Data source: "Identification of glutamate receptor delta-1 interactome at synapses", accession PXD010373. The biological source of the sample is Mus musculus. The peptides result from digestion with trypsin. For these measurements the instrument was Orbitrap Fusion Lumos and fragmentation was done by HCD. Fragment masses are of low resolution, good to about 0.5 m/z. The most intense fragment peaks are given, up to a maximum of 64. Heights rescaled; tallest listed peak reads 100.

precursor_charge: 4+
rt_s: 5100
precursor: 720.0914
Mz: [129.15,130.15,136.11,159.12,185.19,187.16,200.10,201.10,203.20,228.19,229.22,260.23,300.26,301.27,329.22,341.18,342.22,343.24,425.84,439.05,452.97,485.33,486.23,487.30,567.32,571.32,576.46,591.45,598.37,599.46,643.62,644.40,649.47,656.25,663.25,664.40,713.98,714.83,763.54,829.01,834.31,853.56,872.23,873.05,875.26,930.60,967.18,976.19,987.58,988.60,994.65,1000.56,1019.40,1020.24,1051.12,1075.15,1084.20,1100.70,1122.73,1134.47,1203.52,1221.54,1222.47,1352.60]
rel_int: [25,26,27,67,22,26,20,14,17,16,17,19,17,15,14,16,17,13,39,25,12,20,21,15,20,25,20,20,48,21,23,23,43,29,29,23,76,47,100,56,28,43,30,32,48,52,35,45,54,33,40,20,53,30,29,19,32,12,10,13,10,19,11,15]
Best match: SVRLDFWDDSMVEFMTHHGNLNVK
P(correct): 0.99
Next best: none
Modified residues: none
Bond coverage: 8 of 23
Protein: Arf-GAP with dual PH domain-containing protein 2 (Adap2, Q8R2V5)
Location: 63-86
Organism: Mus musculus
Neutral mass: 2876.336 Da
Stretches of unproven order: S1-V2, R3-D5, F6-W7, F14-K24
Annotated peaks:
  129.15 y1-H2O
  130.15 y1-NH3
  159.12 Imm-W
  187.16 b2
  228.19 y2-H2O
  342.22 y3-H2O
  452.97 b7++
  571.32 b5
  649.47 y11++
  713.98 y12++
  763.54 y13++
  829.01 y14++
  872.23 y15++ or b22-H2O+++
  987.58 y17++
  1019.40 y9 or b8
  1134.47 b9
  1203.52 b10-H2O or b20++
  1221.54 b10
  1222.47 b10 isotope
  1352.60 b11